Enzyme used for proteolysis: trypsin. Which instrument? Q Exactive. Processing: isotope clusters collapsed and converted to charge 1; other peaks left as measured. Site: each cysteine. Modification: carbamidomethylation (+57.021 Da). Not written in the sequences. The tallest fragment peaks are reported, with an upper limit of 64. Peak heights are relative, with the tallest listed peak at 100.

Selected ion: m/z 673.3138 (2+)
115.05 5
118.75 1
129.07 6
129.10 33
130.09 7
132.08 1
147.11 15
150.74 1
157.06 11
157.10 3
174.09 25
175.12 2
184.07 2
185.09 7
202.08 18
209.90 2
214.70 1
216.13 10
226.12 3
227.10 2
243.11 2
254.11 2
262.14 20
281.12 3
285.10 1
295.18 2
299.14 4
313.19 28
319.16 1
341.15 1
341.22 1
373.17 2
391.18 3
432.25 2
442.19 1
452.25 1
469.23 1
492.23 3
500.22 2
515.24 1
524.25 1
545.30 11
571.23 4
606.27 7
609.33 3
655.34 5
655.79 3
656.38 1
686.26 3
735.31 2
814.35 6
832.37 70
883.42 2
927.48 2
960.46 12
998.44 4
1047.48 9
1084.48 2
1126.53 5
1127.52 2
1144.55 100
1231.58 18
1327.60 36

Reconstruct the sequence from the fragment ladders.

For the precursor at m/z 673.3138 in charge state 2+, the neutral mass is 1344.613 Da.

y ions in order from the C-terminus, measured from water plus a proton (19.018):
y1 147.11: +128.09 = K
y2 262.14: +115.03 = D
y3 391.18: +129.04 = E
y4 492.23: +101.05 = T
y5 606.27: +114.04 = N
y6 735.31: +129.04 = E
y7 832.37: +97.06 = P
y8 960.46: +128.09 = K
y9 1047.48: +87.02 = S
y10 1144.55: +97.07 = P
y11 1231.58: +87.03 = S
Gap between the last y ion and the whole peptide (MH+): 114.04 = N

b fragments, read from the N-terminus, starting with one proton (1.007):
b2 202.08: +201.07 = a gap that fits N + S (order open)
b3 299.14: +97.06 = P
b(n) 1084.48: +785.34 = an open gap
MH+ less water exceeds the last b ion by 243.13, corresponding to a gap that fits D + K, or R + S (order open)

The matched peptide reads NSPSKPENTEDK and has a calculated mass of 1344.616 Da.

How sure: 0.99
Assignments: y1-H2O = 129.10; y1-NH3 = 130.09; y1 = 147.11; int SP-CO = 157.10; a2 = 174.09; b2-H2O = 184.07; int SP = 185.09; b2 = 202.08; int SK = 216.13; int PE = 227.10; y2 = 262.14; b3-H2O = 281.12; int PSK-H2O = 295.18; b3 = 299.14; int PSK = 313.19; int PEN = 341.15; y3-H2O = 373.17; y3 = 391.18; int PENT = 442.19; y4 = 492.23; y9-H2O^2 = 515.24; y9^2 = 524.25; int PENTE = 571.23; y5 = 606.27; int PENTED = 686.26; y6 = 735.31; y7-H2O = 814.35; y7 = 832.37; y8 = 960.46; y9 = 1047.48; b10 = 1084.48; y10-H2O = 1126.53; y10-NH3 = 1127.52; y10 = 1144.55; y11 = 1231.58